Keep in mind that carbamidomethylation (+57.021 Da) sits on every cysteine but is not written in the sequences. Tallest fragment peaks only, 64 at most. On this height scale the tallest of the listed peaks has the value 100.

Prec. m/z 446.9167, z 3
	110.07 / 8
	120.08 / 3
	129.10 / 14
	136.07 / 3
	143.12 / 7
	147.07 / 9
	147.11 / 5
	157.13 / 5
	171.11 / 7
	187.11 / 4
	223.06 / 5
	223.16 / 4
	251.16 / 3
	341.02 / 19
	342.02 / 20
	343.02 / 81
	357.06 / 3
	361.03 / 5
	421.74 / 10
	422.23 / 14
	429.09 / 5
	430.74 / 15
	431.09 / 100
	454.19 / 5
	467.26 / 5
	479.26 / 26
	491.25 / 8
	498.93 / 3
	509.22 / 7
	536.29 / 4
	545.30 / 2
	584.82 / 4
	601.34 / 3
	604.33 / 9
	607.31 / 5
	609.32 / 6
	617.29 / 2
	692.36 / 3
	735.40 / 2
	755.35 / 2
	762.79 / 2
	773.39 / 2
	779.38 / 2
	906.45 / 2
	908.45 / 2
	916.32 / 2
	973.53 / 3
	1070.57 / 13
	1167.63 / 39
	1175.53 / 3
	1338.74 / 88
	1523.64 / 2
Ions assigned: 1338.74 parent, 479.26 b4, 430.74 y8^2, 422.23 y8-NH3^2, 129.10 y1-H2O, 1070.57 y10-H2O, 421.74 y8-H2O^2, 604.33 y6, 110.07 H immonium, 491.25 y5, 607.31 b5, 147.11 y1, 536.29 y10-NH3^2, 601.34 y11^2
Top candidate: HLIDQKIDASAK - 99%
Modified residues: none; Elemental formula: C58H99N17O19; Matched intensity: 37%; Backbone bonds with an ion: 6 of 11; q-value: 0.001; Order not fixed by the main ion series: L2-D4, D8-A11

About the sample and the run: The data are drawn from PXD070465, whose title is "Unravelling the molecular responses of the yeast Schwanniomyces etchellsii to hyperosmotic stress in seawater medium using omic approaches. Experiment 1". Recorded for this sample: organism: Schwanniomyces etchellsii; strain: CECT 11406; material: yeast cells. Cleaved with trypsin. Data acquired on TripleTOF 6600+.